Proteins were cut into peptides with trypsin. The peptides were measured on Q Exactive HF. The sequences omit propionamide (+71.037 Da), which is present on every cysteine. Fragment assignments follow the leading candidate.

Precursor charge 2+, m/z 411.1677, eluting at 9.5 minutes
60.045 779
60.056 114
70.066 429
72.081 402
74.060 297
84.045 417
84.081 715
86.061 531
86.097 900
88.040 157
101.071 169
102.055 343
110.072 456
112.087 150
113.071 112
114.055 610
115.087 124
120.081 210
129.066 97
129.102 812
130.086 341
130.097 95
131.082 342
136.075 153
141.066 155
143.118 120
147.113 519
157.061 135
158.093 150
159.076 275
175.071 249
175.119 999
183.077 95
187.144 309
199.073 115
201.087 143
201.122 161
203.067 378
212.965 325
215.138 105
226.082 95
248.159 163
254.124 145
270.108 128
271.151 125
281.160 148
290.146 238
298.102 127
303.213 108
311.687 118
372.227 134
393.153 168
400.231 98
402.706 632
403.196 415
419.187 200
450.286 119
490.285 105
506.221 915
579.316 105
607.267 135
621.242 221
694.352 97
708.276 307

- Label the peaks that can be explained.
  immonium S = 60.045, immonium E-18 = 84.045, a1 = 86.061, immonium D = 88.040, immonium E = 102.055, immonium R-17 = 112.087, b1 = 114.055, y1-17 = 158.093, y1 = 175.119, b2-18 = 183.077, b2 = 201.087, y2 = 290.146, b3-18 = 298.102, y3 = 419.187, y4 = 506.221, y5 = 621.242, y6 = 708.276

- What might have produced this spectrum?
    [Acetyl]-ASDSEDR, probability 0.99

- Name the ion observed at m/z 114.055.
  m/z 114.055, ion b1, the first residue (A), charge 1+.